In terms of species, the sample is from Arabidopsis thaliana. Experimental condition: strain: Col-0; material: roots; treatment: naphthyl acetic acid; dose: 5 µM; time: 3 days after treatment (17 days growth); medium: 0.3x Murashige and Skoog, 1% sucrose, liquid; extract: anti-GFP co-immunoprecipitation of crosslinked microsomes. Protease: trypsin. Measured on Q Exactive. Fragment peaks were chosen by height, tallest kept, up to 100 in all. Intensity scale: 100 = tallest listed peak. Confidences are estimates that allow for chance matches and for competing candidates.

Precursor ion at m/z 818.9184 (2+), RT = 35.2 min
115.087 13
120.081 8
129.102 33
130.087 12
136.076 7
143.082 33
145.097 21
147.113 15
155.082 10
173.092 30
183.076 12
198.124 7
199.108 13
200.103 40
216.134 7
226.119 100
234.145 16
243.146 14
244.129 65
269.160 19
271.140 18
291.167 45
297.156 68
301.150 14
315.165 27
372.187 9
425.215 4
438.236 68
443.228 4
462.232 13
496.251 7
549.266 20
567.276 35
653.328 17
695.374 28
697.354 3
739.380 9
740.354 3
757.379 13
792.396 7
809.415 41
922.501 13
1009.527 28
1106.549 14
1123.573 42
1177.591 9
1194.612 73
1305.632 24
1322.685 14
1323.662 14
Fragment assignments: 115.09: a2 | 120.08: imm. F | 129.10: y1-H2O | 130.09: y1-NH3 | 143.08: b2 | 145.10: internal-AT-CO | 147.11: y1 | 155.08: internal-AT-H2O | 173.09: internal-AT | 200.10: internal-AQ | 216.13: a3 | 226.12: b3-H2O | 234.15: y2 | 243.15: internal-NK | 244.13: b3 | 271.14: internal-AQA | 291.17: y3 | 297.16: b4-H2O | 301.15: internal-TAQ | 315.17: b4 | 372.19: internal-NKE | 425.22: b5-H2O | 438.24: y4 | 443.23: b5 | 462.23: internal-KEFG | 496.25: b6-H2O | 549.27: y5-H2O | 567.28: y5 | 653.33: y12-NH3++ | 695.37: y6 | 697.35: y13++ | 792.40: y7-NH3 | 809.42: y7 | 922.50: y8 | 1009.53: y9 | 1106.55: y10-NH3 | 1123.57: y10 | 1177.59: y11-NH3 | 1194.61: y11 | 1305.63: y12-NH3 | 1322.69: y12
Peptide call: AATAQANSLNKEFGSK
Match confidence: almost certain
Elemental formula: C69H113N21O25; Mass error: +0.4 ppm; Intensity explained: 92%; Bond coverage: 14 of 15; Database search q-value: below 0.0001; Observed mass: 1635.822 Da